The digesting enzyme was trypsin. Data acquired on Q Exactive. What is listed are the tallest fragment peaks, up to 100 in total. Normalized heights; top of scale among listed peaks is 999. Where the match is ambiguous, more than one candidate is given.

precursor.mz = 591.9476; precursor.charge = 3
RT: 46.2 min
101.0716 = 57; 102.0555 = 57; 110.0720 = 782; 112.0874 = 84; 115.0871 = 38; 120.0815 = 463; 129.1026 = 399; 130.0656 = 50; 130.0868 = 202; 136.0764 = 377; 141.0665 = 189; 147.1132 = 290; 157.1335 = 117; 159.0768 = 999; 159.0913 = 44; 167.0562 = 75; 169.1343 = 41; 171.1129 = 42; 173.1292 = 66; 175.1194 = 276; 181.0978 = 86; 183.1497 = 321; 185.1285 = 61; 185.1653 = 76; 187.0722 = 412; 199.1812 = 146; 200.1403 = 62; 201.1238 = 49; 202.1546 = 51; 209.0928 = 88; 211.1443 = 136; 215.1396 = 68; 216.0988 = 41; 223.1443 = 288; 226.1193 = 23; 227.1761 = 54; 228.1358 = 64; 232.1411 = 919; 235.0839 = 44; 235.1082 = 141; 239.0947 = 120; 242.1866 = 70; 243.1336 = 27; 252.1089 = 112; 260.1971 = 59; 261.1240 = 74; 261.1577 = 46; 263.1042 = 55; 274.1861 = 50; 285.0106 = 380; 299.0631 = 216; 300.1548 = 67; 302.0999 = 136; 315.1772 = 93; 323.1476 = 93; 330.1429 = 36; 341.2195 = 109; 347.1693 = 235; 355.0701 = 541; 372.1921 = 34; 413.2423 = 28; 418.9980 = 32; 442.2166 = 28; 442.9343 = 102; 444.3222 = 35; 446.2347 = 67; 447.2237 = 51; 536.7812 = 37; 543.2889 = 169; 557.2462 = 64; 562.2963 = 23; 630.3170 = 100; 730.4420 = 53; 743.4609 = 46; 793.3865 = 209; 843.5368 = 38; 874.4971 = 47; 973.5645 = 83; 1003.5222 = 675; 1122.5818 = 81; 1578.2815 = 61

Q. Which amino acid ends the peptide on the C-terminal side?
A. Arginine (R)

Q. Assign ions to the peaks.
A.
110.07,immonium H
112.09,immonium R-NH3
120.08,immonium F
136.08,immonium Y
159.08,a2
175.12,y1
183.15,internal-PI-CO
187.07,b2
211.14,internal-PI
232.14,y2
235.11,internal-DF-CO
252.11,internal-NH
263.10,internal-DF
302.10,b3
323.15,internal-ANH
330.14,y3-NH3
347.17,y3
446.23,y4
447.22,internal-YSPV
543.29,y5
630.32,y6
793.39,y7
1003.52,y9
1122.58,y10-H2O

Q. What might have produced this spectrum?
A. DADFANHPIYSPVN(+0.98)GR
How sure: 0.99
Close rivals: none in contention

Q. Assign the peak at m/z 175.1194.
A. Assignment for m/z 175.1194: y1, i.e. the last residue (R), charge 1+.

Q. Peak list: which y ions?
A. y1, y2, y3, y4, y5, y6, y7 and y9.